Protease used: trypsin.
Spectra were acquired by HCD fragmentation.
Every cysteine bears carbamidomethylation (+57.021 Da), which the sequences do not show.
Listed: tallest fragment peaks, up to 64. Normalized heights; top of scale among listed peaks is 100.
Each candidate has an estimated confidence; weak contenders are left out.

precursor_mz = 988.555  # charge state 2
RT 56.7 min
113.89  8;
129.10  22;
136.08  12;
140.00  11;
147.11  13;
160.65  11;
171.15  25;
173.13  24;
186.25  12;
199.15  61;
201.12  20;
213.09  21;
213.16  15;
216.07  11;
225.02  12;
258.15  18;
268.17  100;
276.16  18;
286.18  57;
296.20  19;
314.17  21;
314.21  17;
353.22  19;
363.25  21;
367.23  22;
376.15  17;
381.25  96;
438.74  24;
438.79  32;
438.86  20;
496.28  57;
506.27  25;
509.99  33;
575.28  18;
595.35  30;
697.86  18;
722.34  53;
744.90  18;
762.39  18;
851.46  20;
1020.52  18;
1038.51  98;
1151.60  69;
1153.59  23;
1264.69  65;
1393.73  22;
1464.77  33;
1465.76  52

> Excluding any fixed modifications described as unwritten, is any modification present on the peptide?
No, nothing to report.

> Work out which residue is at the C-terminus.
Lysine, symbol K.

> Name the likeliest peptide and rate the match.
VVSIIAELLSTKTDMVEK (near certain, 99%)

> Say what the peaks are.
129.10 y1-H2O, 147.11 y1, 171.15 a2, 173.13 internal SI-CO, 199.15 b2, 201.12 internal SI, 258.15 y2-H2O, 268.17 b3-H2O, 276.16 y2, 286.18 b3, 296.20 internal SII-H2O, 314.17 internal IAE, 314.21 internal SII, 381.25 b4-H2O, 506.27 y4, 722.34 y6, 1020.52 y9-H2O, 1038.51 y9, 1151.60 y10, 1264.69 y11, 1393.73 y12, 1464.77 y13, 1465.76 y13 M+1

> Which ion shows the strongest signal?
The ion b3-H2O gives the peak at m/z 268.17; it corresponds to the first 3 residues (VVS), charge 1+ after loss of water.

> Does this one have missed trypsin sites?
No cut occurred after K12, so the count is 1.

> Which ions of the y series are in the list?
y1, y2, y4, y6, y9, y10, y11, y12 and y13.